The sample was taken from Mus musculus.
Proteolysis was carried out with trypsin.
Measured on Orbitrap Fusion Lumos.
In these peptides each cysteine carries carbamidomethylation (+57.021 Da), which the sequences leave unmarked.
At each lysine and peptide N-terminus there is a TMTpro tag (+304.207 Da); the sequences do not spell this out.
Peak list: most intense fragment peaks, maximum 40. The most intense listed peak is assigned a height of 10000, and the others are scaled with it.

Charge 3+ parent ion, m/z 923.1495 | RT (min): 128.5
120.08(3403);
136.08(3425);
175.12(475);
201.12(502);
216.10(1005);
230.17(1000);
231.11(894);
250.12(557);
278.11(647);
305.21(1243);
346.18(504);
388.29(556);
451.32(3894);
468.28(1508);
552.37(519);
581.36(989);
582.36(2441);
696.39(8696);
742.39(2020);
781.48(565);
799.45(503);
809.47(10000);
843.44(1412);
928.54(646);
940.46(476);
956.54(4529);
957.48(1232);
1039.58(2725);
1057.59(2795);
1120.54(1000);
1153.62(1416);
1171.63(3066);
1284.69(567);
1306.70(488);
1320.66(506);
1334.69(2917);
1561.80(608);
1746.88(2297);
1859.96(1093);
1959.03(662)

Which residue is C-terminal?
The residue is lysine (K).

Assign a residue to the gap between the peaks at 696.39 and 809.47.
Subtraction gives 113.08, which matches the residue mass of leucine or isoleucine (L/I) (113.08).

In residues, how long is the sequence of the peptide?
Length: 17 residues.

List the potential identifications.
YLDLFTNYISLYNTCMK (0.99)

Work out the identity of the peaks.
b4	809.47
b3	696.39
b5	956.54
y1	451.32
immonium Y	136.08
immonium F	120.08
b7	1171.63
b8	1334.69
b6	1057.59
b6-H2O	1039.58
y2	582.36
y3	742.39
b1	468.28
b7-H2O	1153.62
y4	843.44
cleaved tag	305.21
y5	957.48
int. TN	216.10
y6	1120.54
b2	581.36
int. NY	278.11
a5	928.54
a4	781.48
int. NY-CO	250.12
y8	1320.66
int. IS	201.12
a8	1306.70
y5-NH3	940.46

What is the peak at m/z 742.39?
Peak at m/z 742.39, assigned y3: the last 3 residues (CMK), charge 1+.

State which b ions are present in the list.
b1, b2, b3, b4, b5, b6, b7 and b8.

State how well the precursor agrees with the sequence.
The calculated value is m/z 923.1492, and the resulting error is +0.3 ppm.

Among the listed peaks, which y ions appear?
y1, y2, y3, y4, y5, y6 and y8.